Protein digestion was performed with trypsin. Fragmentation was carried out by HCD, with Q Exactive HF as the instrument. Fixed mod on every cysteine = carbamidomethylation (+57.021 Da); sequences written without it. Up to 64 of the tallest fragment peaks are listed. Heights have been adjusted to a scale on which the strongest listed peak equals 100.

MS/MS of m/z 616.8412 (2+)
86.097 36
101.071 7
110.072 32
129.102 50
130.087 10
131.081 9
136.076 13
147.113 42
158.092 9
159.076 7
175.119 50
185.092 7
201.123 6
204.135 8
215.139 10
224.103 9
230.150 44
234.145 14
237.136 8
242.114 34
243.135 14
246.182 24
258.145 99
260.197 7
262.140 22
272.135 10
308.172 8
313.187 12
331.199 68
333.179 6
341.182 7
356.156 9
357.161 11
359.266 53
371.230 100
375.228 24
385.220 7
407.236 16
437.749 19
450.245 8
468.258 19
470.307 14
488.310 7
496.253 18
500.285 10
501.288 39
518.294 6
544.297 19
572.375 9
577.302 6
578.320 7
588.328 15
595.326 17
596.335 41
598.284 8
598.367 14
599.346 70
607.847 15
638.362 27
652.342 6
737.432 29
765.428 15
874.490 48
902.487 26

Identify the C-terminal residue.
Lysine [K].

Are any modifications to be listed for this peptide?
No, none.

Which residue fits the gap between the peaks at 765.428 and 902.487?
The observed gap, 137.059, agrees with the residue mass of histidine (H), 137.059.

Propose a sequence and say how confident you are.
{"GTTVHVGIHPSK": "99%"}

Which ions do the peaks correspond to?
y1 = 147.113, y2 = 234.145, y3 = 331.199, y4 = 468.258, y6 = 638.362, y7 = 737.432, y8 = 874.490, y8++ = 437.749, y11++ = 588.328, b2 = 159.076, b5 = 496.253, b6 = 595.326, b7 = 652.342, b8 = 765.428, b9 = 902.487, y1-H2O = 129.102, y1-NH3 = 130.087, y3-H2O = 313.187, y4-H2O = 450.245, b3-H2O = 242.114, b4-H2O = 341.182, a2 = 131.081, internal GIH = 308.172, imm(L/I) = 86.097, imm(H) = 110.072

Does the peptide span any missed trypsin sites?
The peptide contains none.

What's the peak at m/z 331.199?
The ion observed at m/z 331.199 is y3. It represents the last 3 residues (PSK), charge 1+.